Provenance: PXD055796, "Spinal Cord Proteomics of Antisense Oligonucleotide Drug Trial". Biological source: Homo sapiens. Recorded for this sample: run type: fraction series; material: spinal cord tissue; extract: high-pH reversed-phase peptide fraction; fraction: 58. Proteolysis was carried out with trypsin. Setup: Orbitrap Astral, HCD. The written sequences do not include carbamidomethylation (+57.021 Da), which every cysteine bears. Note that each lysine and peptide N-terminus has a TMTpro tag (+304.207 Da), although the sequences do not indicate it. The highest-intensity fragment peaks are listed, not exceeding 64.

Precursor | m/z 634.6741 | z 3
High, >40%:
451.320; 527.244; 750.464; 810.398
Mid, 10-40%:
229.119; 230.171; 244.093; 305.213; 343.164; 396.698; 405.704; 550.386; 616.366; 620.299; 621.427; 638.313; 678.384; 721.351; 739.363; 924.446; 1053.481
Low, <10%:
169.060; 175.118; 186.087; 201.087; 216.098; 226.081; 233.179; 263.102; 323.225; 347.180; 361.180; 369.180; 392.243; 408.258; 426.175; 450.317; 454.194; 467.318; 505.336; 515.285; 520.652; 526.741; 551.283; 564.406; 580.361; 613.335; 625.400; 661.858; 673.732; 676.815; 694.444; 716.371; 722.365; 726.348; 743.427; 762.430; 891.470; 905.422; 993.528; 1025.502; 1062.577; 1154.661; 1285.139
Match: MDSTANEVEAVK [almost certain]
PTMs: only the fixed ones
Mass error: -3.0 ppm
Bonds covered: 10 of 11
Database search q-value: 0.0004
Protein: Protein disulfide-isomerase (P4HB, P07237)
Organism: Homo sapiens
Fragment matches:
451.320 y1
550.386 y2
621.427 y3
750.464 y4
551.283 b2
638.313 b3
739.363 b4
810.398 b5
924.446 b6
1053.481 b7
620.299 b3-H2O
721.351 b4-H2O
408.258 a1
186.087 internal-AN
201.087 internal-EA
216.098 internal-NE-CO
226.081 internal-NE-H2O
229.119 internal-EV
244.093 internal-NE
305.213 cleaved tag